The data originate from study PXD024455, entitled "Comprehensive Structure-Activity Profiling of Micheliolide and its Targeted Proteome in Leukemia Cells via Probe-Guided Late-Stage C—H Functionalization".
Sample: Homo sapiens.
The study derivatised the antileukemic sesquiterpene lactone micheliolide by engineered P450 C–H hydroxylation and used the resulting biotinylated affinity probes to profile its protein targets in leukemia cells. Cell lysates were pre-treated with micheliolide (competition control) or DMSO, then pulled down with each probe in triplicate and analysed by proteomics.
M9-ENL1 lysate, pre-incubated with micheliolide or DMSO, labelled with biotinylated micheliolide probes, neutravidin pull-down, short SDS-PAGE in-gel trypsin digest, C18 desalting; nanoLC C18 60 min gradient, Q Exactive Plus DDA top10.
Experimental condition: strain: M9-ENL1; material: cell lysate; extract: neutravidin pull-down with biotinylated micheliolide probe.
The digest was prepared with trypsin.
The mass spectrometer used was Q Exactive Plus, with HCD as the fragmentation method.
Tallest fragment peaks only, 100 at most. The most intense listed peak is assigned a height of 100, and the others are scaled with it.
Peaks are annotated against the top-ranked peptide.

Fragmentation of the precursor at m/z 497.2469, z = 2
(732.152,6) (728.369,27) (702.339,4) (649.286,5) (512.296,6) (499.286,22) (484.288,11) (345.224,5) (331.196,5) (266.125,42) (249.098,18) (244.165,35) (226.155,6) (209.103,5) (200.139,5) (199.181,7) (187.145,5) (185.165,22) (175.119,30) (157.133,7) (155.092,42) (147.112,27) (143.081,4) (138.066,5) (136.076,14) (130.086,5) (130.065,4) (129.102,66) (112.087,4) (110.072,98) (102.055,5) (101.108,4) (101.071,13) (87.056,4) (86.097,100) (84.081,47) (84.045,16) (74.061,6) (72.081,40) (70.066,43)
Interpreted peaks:
147.112 y1 +K
244.165 y2 +P
331.196 y3 +S
728.369 y6 +PNW
266.125 b2 +HQ
129.102 y1-H2O
130.086 y1-NH3
226.155 y2-H2O
249.098 b2-NH3
70.066 immonium P
84.045 immonium Q-NH3
84.081 immonium K-NH3
87.056 immonium N
101.071 immonium Q
101.108 immonium K
110.072 immonium H
Suggested sequence: HQPNWSPK, 0.98
Modified residues: none; Cleavages seen: 4 of 7; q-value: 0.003; Protein's organism: Homo sapiens; Measured neutral mass: 992.479 Da; Residues the ladder does not order: H1-Q2, P3-W5